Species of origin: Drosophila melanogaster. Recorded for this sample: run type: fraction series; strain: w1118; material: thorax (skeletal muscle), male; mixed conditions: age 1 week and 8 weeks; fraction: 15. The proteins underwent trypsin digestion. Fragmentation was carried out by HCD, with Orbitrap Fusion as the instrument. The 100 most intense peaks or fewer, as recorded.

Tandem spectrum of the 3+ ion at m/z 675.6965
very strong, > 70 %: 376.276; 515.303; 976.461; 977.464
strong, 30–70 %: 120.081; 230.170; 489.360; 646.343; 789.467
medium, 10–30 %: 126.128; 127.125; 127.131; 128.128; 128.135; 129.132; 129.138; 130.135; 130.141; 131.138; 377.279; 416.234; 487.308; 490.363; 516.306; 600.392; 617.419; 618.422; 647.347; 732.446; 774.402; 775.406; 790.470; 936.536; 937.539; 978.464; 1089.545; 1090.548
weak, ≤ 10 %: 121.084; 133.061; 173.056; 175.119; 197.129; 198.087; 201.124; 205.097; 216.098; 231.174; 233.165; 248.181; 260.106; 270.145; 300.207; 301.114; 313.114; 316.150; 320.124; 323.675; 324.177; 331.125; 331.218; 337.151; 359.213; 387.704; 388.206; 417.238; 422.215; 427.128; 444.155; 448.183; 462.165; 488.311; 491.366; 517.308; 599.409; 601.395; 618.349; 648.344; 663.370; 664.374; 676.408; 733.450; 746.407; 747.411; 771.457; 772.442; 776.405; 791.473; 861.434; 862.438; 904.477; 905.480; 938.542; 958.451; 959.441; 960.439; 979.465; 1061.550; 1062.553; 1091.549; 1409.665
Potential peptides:
1) [TMT6plex]-EGVMQSDLFGDQLK[TMT6plex] | confident, 99%
Mods: a TMT 6/10/11-plex tag on the N-terminus and a TMT 6/10/11-plex tag on K14
Molecular formula: C83[13C]8H147N19[15N]2O28S
Monoisotopic mass: 2024.0654 Da
Bond coverage: 13 of 13
From protein: Glutamate synthase [NADH] (Glts, M9NFH8)
Residues: 332-345
Protein's organism: Drosophila melanogaster
Measured neutral mass: 2024.068 Da
Ions assigned: b7+ (976.461); y1+ (376.276); b3+ (515.303); b7+ iso1 (977.464); b4+ (646.343); y2+ (489.360); y5+ (789.467); imm(F) (120.081); whole tag (230.170); y5+ iso1 (790.470); y3+ (617.419); b3+ iso1 (516.306); b7+ iso2 (978.464); b4+ iso1 (647.347); y3-NH3+ (600.392); b5+ (774.402); b8+ (1089.545); y1+ iso1 (377.279); y6+ (936.536); b8+ iso1 (1090.548); a3+ (487.308); reporter (129.132); reporter (130.135); reporter (131.138); y2+ iso1 (490.363); reporter (130.141); reporter (129.138); reporter (127.131); reporter (128.128); reporter (128.135); y4+ (732.446); y6+ iso1 (937.539); b2+ (416.234); reporter (127.125); reporter (126.128); y3+ iso1 (618.422); b5+ iso1 (775.406); y3-NH3+ iso1 (601.395); b1+ (359.213); int(MQ) (260.106); y4+ iso1 (733.450); b6+ (861.434); int(FGD) (320.124); b8+ iso2 (1091.549); y5+ iso2 (791.473); int(QSD-H2O) (313.114); a4+ (618.349); b4+ iso2 (648.344); int(QSD) (331.125); imm(F) iso1 (121.084); a3+ iso1 (488.311); b7-NH3+ (959.441); b6+ iso1 (862.438); b7-H2O+ (958.451); a5+ (746.407); int(GDQ) (301.114); a8+ iso1 (1062.553); a8+ (1061.550); int(FG) (205.097); b7+ iso3 (979.465); y5-H2O+ (771.457); int(GD) (173.056); b3+ iso2 (517.308); y6+ iso2 (938.542); b7-NH3+ iso1 (960.439); whole tag iso1 (231.174); int(QS-H2O) (198.087); a5+ iso1 (747.411); int(FGDQ) (448.183); y3-H2O+ (599.409); a1+ (331.218); int(MQSD) (462.165); b5+ iso2 (776.405); y5-NH3+ (772.442); b2+ iso1 (417.238); y2+ iso2 (491.366); int(SDL) (316.150); int(QS) (216.098)